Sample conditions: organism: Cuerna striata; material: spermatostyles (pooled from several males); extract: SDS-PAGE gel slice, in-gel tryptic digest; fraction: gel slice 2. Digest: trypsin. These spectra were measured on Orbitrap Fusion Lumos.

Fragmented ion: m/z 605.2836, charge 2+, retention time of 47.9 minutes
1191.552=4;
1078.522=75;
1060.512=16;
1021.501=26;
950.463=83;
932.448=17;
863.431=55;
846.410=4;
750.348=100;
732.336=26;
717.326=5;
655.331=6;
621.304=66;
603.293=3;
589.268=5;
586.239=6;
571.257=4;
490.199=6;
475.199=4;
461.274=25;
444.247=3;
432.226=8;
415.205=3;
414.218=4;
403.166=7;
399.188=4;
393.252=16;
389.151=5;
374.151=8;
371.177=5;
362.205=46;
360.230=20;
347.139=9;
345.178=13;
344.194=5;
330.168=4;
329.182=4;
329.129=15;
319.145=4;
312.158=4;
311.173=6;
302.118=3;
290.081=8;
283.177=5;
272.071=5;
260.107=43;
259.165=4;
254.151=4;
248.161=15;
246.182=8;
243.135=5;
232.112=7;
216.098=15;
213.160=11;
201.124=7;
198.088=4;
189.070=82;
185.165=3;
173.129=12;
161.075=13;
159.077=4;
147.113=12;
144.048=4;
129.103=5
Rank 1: MGASLEC[+57.0215]VNTK, probability 99%
Modified residues: carbamidomethylation on C7
Elemental formula: C48H84N14O18S2
Monoisotopic mass: 1208.5529 Da
Backbone bonds with an ion: 10 of 10
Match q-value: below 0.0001
Measured neutral mass: 1208.553 Da
Residues whose order the peaks leave open: none
Interpreted peaks: 129.10 (y1-H2O), 147.11 (y1), 159.08 (int. AS), 161.08 (a2), 173.13 (int. SL-CO), 189.07 (b2), 198.09 (int. NT-H2O), 201.12 (int. SL), 216.10 (int. NT), 232.11 (a3), 243.14 (int. LE), 248.16 (y2), 260.11 (b3), 272.07 (int. EC[+57.0215]-H2O), 290.08 (int. EC[+57.0215]), 312.16 (int. SLE-H2O), 319.15 (a4), 329.13 (b4-H2O), 329.18 (int. GASL), 330.17 (int. SLE), 344.19 (y3-H2O), 345.18 (y3-NH3), 347.14 (b4), 362.21 (y3), 374.15 (int. C[+57.0215]VN), 389.15 (int. EC[+57.0215]V), 403.17 (int. LEC[+57.0215]), 444.25 (y4-NH3), 461.27 (y4), 475.20 (int. C[+57.0215]VNT), 490.20 (int. SLEC[+57.0215]), 571.26 (b6-H2O), 589.27 (b6), 603.29 (y5-H2O), 621.30 (y5), 732.34 (y6-H2O), 750.35 (y6), 846.41 (y7-NH3), 863.43 (y7), 932.45 (y8-H2O), 950.46 (y8), 1021.50 (y9), 1060.51 (y10-H2O), 1078.52 (y10)